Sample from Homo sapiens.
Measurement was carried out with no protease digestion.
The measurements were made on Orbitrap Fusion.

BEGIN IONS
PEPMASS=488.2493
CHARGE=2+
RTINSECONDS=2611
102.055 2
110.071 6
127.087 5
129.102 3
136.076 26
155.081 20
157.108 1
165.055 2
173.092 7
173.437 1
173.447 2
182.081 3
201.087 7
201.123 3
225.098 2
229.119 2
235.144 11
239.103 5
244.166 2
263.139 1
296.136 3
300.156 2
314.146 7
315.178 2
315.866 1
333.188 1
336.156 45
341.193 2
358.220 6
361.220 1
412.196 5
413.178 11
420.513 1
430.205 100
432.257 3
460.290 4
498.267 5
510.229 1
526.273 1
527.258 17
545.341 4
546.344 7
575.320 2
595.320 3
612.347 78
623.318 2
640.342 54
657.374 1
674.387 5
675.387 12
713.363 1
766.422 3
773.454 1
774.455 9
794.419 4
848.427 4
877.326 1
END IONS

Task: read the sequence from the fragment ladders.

The precursor's neutral mass is 974.484 Da, given m/z 488.2493 and charge 2+.

The y series goes from the C-terminus, and its starting value is water plus a proton (19.018):
y1 182.081: +163.063 = Y
y2 239.103: +57.022 = G
y3 336.156: +97.053 = P
From: last y ion; to: whole peptide (MH+); difference: 639.34 = an unresolved gap

From the N-terminus, the b series, with one proton (1.007) as its origin:
b 315.178: +314.171 = a gap (could be K + W, in either order)
b 430.205: +115.027 = D
b 527.258: +97.053 = P
b 640.342: +113.084 = L/I
b 794.419: +154.077 = a gap (could be G + P, in either order)
What remains between the final b ion and the whole peptide (MH+, less water)? 163.06 = Y

Reading, N- to C-terminus: [gap 314.171]DPLPGY (unresolved stretches are given as masses). Leu and Ile weigh the same, so both are written L.

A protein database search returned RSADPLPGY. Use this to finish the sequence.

314.171: RSA, 314.170 by calculation
Calculated mass 974.482 Da; observed 974.484 Da.

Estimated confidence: 0.99
Peak identities: 430.205 (b_4) | 612.347 (a_6) | 640.342 (b_6) | 336.156 (y_3) | 136.076 (Y immonium) | 155.081 (int(PG)) | 527.258 (b_5) | 413.178 (b_4-NH3) | 239.103 (y_2) | 127.087 (int(PG-CO)) | 412.196 (b_4-H2O) | 794.419 (b_8) | 182.081 (y_1) | 766.422 (a_8) | 315.178 (b_3) | 623.318 (b_6-NH3) | 510.229 (b_5-NH3)
Further peaks fit a co-eluting peptide: AEVELASRV (2+), giving 201.087 (b_2) | 300.156 (b_3) | 361.220 (y_3) | 432.257 (y_4) | 545.341 (y_5) | 674.387 (y_6) | 773.454 (y_7)